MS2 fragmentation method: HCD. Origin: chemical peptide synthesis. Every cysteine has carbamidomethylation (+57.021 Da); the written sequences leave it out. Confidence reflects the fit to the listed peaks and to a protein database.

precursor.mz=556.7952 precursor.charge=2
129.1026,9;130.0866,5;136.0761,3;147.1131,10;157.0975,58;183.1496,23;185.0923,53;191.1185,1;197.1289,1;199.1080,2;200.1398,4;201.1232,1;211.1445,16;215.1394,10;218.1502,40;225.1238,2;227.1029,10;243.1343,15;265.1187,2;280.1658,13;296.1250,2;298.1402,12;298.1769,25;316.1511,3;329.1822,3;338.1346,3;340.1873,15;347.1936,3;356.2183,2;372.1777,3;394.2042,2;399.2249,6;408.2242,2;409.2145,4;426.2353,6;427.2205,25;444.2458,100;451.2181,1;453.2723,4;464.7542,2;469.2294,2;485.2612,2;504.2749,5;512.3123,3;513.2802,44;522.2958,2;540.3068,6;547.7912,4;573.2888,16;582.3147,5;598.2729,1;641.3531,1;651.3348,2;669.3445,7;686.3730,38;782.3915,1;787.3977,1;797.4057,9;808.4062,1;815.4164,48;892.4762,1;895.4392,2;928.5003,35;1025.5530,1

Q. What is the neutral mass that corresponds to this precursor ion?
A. The calculation (m/z − 1.00728) × 2 returns 1111.576 Da.

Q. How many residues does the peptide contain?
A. The peptide has 10 residues.

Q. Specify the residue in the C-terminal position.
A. Lysine [K].

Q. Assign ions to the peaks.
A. [(147.1131, "y1+ +K"), (218.1502, "y2+ +A"), (347.1936, "y3+ +E"), (444.2458, "y4+ +P"), (573.2888, "y5+ +E"), (686.3730, "y6+ +L"), (815.4164, "y7+ +E"), (928.5003, "y8+ +L"), (464.7542, "y8++"), (1025.5530, "y9+ +P"), (513.2802, "y9++"), (185.0923, "b2+ +SP"), (298.1769, "b3+ +L"), (427.2205, "b4+ +E"), (540.3068, "b5+ +L"), (669.3445, "b6+ +E"), (895.4392, "b8+ +PE"), (129.1026, "y1-H2O+"), (130.0866, "y1-NH3+"), (200.1398, "y2-H2O+"), (201.1232, "y2-NH3+"), (329.1822, "y3-H2O+"), (426.2353, "y4-H2O+"), (797.4057, "y7-H2O+"), (504.2749, "y9-H2O++"), (280.1658, "b3-H2O+"), (522.2958, "b5-H2O+"), (651.3348, "b6-H2O+"), (157.0975, "a2+"), (399.2249, "a4+"), (512.3123, "a5+"), (641.3531, "a6+"), (547.7912, "parent-H2O++"), (183.1496, "internal PL-CO"), (199.1080, "internal EP-CO"), (211.1445, "internal PL"), (215.1394, "internal LE-CO"), (225.1238, "internal LE-H2O"), (227.1029, "internal EP"), (243.1343, "internal LE"), (298.1402, "internal PEA"), (340.1873, "internal PLE"), (356.2183, "internal LEL"), (372.1777, "internal ELE"), (453.2723, "internal PLEL"), (469.2294, "internal ELEP"), (485.2612, "internal LELE"), (582.3147, "internal PLELE")]

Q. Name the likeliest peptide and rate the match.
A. SPLELEPEAK
ID confidence: firm

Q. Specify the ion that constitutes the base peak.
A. m/z 444.2458 is due to y4+, that is, the last 4 residues (PEAK), charge 1+.

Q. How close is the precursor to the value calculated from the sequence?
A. Calculated m/z: 556.7953; error: -0.2 ppm.

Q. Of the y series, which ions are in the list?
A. y1, y2, y3, y4, y5, y6, y7, y8 and y9.

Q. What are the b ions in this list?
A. b2, b3, b4, b5, b6 and b8.